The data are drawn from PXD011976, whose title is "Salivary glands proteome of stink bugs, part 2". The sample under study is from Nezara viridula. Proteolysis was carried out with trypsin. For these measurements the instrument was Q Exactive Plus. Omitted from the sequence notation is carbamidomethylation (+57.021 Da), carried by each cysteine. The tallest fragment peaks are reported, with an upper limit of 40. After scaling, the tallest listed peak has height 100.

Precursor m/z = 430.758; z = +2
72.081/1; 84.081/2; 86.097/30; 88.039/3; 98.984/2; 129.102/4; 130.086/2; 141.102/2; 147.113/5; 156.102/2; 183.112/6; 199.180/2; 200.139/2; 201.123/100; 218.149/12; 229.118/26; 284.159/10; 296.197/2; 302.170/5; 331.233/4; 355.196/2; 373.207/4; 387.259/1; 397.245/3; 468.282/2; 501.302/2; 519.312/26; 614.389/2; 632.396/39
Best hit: DLLSTIAK (99%)
Elemental formula: C38H69N9O13
Bond coverage: 5 of 7
Protein match: ATP synthase subunit alpha (NEZAVI_LOCUS3566, A0A9P0H3J9)
Residues: 518-525
Taxon: Nezara viridula
Ions assigned: 147.113 [y1], 218.149 [y2], 331.233 [y3], 519.312 [y5], 632.396 [y6], 229.118 [b2], 129.102 [y1-H2O], 130.086 [y1-NH3], 200.139 [y2-H2O], 501.302 [y5-H2O], 614.389 [y6-H2O], 88.039 [a1], 201.123 [a2], 284.159 [int(LST-H2O)], 302.170 [int(LST)], 373.207 [int(STIA)], 84.081 [immonium K-NH3], 86.097 [immonium L/I]